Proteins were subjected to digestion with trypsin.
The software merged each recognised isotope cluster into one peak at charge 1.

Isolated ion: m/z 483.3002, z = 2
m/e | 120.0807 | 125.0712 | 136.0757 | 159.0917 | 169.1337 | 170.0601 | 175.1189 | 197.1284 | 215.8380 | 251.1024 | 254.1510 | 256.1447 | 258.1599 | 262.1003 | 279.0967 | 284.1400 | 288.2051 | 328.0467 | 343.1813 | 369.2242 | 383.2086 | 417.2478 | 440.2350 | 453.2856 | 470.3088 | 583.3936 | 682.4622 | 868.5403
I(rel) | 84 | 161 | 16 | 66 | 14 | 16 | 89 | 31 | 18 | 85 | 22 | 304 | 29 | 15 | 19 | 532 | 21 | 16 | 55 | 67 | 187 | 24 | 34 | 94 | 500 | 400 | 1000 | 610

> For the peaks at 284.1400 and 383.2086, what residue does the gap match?
For a gap of 99.0686, the match is valine (V), with residue mass 99.0684.

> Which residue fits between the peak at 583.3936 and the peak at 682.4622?
The residue matching the gap of 99.0686 is valine (V), residue mass 99.0684.

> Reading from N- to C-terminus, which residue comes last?
Residue: arginine (R).

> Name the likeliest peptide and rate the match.
PWVLPVVR [confident]

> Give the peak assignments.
{"y6": 682.4622, "y7": 868.5403, "b2": 284.1400, "y4": 470.3088, "y5": 583.3936, "a2": 256.1447, "b3": 383.2086, "y4-NH3": 453.2856, "y1": 175.1189, "imm(W)": 159.0917, "internal PV": 197.1284, "internal PV-CO": 169.1337}

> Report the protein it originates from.
Aspartate aminotransferase (LOC118263189, A0A9R0EFN9, Spodoptera frugiperda), residues 46 to 53; the same sequence is also encoded elsewhere (other genes: 2).

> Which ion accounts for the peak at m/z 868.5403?
m/z 868.5403 is due to y7, that is, the last 7 residues (WVLPVVR), charge 1+.

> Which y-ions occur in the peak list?
y1, y4, y5, y6 and y7.

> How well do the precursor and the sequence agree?
A theoretical m/z of 483.3002 puts the error at 0.0 ppm.